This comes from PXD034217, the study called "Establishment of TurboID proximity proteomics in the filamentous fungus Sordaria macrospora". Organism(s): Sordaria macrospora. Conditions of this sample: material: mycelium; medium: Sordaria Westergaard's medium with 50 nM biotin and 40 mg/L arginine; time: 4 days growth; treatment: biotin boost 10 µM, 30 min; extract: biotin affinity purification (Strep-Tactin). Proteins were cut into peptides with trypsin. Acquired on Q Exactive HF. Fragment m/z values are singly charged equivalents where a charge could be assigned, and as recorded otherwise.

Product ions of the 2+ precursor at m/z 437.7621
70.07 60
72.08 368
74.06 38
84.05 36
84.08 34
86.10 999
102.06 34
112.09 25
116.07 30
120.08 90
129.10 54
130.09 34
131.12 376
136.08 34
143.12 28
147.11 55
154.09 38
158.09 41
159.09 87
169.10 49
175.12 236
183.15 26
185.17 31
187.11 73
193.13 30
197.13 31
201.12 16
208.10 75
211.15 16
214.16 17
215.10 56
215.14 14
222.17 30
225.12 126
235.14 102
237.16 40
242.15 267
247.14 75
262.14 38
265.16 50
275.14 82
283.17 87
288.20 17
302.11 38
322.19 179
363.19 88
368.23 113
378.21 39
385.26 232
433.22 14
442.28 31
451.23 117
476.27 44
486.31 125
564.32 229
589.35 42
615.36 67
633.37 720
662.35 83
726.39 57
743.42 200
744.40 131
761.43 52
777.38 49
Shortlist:
1. LQFTPIR (confidence 99%)
Mods: none; Formula: C41H67N11O10; Precursor error: +2.8 ppm; Backbone bonds with an ion: 6 of 6; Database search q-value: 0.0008; Protein match: Upf1 domain-containing protein (SMACR_07821, A0A8S8ZTA6); Position in protein: 676-682; Organism: Sordaria macrospora; Measured neutral mass: 873.510 Da
Interpreted peaks: Imm-P 70.07 | Imm-T 74.06 | Imm-Q-NH3 84.05 | Imm-L/I 86.10 | Imm-R-NH3 112.09 | Imm-F 120.08 | y1-NH3 158.09 | y1 175.12 | PI-CO internal 183.15 | PI internal 211.15 | a2 214.16 | b2-NH3 225.12 | y4-NH3²⁺ 235.14 | b2 242.15 | y2 288.20 | y3-NH3 368.23 | y3 385.26 | y4 486.31 | y5-H2O 615.36 | y5 633.37 | y6-H2O 743.42 | y6-NH3 744.40 | y6 761.43